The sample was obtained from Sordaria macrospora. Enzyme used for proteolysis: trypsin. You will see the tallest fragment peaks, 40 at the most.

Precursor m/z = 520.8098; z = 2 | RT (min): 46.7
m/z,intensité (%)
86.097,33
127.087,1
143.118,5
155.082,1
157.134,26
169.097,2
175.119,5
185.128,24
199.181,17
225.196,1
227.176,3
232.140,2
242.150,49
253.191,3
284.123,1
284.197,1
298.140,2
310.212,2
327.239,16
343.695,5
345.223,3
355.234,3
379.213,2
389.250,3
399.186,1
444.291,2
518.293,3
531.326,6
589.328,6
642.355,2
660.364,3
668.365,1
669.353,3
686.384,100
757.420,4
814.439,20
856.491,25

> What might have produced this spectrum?
ALGLPAETLR - 99%

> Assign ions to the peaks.
m/z 86.10: Imm-L/I
m/z 157.13: a(2)+
m/z 169.10: internal PA
m/z 175.12: y(1)+
m/z 185.13: b(2)+
m/z 242.15: b(3)+
m/z 298.14: internal PAE
m/z 327.24: a(4)+
m/z 343.70: y(6)++
m/z 355.23: b(4)+
m/z 389.25: y(3)+
m/z 399.19: internal PAET
m/z 518.29: y(4)+
m/z 589.33: y(5)+
m/z 669.35: y(6)-NH3+
m/z 686.38: y(6)+
m/z 856.49: y(8)+
Probably mixed in: LIGPESVIGR (2+), giving b(2)+ 227.18, y(2)+ 232.14, b(3)+ 284.20, y(3)+ 345.22, y(4)+ 444.29, y(5)+ 531.33, y(6)+ 660.36, y(7)+ 757.42, y(8)+ 814.44